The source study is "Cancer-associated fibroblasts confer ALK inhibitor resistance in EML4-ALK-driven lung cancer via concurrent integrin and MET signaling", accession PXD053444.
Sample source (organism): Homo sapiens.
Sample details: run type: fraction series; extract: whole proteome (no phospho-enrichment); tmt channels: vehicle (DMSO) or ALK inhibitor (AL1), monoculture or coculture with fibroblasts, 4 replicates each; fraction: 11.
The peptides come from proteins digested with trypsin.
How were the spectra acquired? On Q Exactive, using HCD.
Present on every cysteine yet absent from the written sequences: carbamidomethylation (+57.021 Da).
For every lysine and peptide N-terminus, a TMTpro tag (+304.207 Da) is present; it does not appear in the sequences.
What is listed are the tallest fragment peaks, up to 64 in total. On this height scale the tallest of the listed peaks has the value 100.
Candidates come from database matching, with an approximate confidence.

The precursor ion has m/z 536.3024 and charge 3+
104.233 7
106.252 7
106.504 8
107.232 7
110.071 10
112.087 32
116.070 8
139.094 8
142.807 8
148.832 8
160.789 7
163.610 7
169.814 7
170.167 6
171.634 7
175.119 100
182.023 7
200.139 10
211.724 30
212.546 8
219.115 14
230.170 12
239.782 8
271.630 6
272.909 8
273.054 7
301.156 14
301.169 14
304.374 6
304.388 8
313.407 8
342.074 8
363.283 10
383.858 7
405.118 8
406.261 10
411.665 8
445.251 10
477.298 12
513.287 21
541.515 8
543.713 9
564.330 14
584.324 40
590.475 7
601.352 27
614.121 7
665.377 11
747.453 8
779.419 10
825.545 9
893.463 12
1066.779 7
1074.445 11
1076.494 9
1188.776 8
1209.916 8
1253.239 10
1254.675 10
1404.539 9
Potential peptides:
1. TASTNNIAQARR [0.99]
Molecular formula: C59[13C]7H116N22[15N]2O22 | Share of listed intensity explained: 40% | Species: Homo sapiens | Order not fixed by the main ion series: A8-R11
What each peak is: 175.12 y1, 601.35 y5, 406.26 b1, 477.30 b2, 564.33 b3, 665.38 b4, 779.42 b5, 893.46 b6, 513.29 y4-NH3, 584.32 y5-NH3, 112.09 imm(R-NH3)